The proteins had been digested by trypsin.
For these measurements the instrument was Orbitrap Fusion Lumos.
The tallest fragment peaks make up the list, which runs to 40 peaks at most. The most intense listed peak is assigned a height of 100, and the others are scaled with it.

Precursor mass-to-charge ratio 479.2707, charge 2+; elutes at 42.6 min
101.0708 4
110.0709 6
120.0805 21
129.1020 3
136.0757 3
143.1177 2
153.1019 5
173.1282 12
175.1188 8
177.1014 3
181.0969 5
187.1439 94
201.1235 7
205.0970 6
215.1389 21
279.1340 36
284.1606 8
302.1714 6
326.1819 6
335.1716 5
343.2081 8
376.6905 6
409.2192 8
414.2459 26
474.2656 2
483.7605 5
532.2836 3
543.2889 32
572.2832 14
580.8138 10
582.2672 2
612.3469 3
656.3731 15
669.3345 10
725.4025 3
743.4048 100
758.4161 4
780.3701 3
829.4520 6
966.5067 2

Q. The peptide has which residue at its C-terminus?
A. Arginine, i.e. R.

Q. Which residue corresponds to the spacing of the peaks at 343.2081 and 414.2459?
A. The difference is 71.0378, which corresponds to alanine (A), residue mass 71.0371.

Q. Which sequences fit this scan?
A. TLSLEAPAR
Posterior probability: 0.99

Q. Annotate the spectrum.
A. [(743.4048, "y7"), (187.1439, "a2"), (543.2889, "y5"), (414.2459, "y4"), (215.1389, "b2"), (656.3731, "y6"), (173.1282, "internal LS-CO"), (175.1188, "y1"), (343.2081, "y3"), (284.1606, "b3-H2O"), (201.1235, "internal LS"), (302.1714, "b3"), (326.1819, "y3-NH3")]